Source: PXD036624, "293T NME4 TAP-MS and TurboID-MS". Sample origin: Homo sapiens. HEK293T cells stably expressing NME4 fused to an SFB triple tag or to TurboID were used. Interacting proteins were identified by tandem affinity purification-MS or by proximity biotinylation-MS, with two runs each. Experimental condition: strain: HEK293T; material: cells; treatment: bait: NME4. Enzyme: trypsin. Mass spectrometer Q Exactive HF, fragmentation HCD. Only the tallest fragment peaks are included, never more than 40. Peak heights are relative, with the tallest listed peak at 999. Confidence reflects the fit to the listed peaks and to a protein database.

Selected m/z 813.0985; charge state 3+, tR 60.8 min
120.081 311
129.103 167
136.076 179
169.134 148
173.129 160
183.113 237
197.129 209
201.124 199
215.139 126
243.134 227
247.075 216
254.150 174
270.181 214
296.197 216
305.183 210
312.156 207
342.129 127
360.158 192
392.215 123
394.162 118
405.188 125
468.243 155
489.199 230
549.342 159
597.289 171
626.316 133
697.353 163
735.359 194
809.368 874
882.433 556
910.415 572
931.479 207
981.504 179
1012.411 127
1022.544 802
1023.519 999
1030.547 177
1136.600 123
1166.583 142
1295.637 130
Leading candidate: VTEYLEPVVLGTIITPDEYTGK [high]
Modified residues: none
Precursor mass error: +2.5 ppm
Bond coverage: 9 of 21
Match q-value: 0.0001
Species: Homo sapiens
Residues the ladder does not order: V1-T2, E3-E6, P7-V8, L10-I14, P16-D17, T20-K22
Ions assigned: y3 305.183, y4 468.243, y5 597.289, y7 809.368, y7++ 405.188, y8 910.415, b2 201.124, b6 735.359, b8 931.479, b9 1030.547, y1-H2O 129.103, b2-H2O 183.113, b3-H2O 312.156, a2 173.129, int PV-CO 169.134, int PV 197.129, int TI 215.139, int LE 243.134, int VLG 270.181, int PVV 296.197, int PDE 342.129, int TEY 394.162, imm(Y) 136.076